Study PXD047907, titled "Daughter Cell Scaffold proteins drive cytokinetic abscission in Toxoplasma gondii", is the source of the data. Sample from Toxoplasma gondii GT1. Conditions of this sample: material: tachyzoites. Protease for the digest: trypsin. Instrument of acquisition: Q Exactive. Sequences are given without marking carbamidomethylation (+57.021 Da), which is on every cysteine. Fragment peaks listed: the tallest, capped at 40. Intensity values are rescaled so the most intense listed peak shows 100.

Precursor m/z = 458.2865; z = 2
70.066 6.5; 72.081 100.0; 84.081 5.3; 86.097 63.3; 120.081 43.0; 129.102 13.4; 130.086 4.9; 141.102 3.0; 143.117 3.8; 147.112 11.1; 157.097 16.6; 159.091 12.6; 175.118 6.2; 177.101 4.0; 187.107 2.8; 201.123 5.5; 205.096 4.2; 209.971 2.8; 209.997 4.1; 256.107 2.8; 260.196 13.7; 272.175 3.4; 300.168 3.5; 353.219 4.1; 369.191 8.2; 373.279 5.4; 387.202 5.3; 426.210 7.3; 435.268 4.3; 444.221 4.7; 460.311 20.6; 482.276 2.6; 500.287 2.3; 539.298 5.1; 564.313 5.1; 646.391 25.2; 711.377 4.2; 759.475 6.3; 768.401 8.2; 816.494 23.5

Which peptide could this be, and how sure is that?
VGLWSILK
Estimated confidence: confident

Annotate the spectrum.
147.112 -> y1, 260.196 -> y2, 373.279 -> y3, 460.311 -> y4, 646.391 -> y5, 759.475 -> y6, 816.494 -> y7, 157.097 -> b2, 130.086 -> y1-NH3, 129.102 -> a2, 201.123 -> internal SI, 272.175 -> internal LW-CO, 300.168 -> internal LW, 369.191 -> internal LWS-H2O, 387.202 -> internal LWS, 444.221 -> internal GLWS, 500.287 -> internal LWSI, 72.081 -> imm(V), 84.081 -> imm(K-NH3), 86.097 -> imm(L/I), 159.091 -> imm(W)
Looks chimeric with: FGFEFLR (2+, m/z 458.24): 175.118 -> y1, 205.096 -> b2, 435.268 -> y3, 564.313 -> y4, 711.377 -> y5, 768.401 -> y6